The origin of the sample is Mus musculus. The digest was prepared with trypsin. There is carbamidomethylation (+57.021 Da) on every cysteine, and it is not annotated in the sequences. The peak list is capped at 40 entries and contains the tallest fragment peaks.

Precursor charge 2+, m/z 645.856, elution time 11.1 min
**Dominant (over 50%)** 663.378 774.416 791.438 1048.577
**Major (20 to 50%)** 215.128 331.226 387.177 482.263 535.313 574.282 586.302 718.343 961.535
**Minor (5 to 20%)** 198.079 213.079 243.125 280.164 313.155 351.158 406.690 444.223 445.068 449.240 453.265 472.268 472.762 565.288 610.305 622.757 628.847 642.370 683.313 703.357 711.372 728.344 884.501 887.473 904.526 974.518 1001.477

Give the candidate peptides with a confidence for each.
ELSGIQQGFLAK (prob. 0.99)

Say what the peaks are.
ion	m/z
y3+	331.226
y9-NH3++	472.762
b5-H2O+	482.263
y5+	535.313
b6-H2O+	610.305
y6+	663.378
y7-NH3+	774.416
y7+	791.438
y8+	904.526
y9+	961.535
y10+	1048.577

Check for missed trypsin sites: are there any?
None were missed.

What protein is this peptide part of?
BAG family molecular chaperone regulator 1 (Bag1, Q60739), residues 263 to 274.

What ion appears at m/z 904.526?
Assignment for m/z 904.526: y8+, i.e. the last 8 residues (IQQGFLAK), charge 1+.

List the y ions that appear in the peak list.
y3, y5, y6, y7, y8, y9 and y10.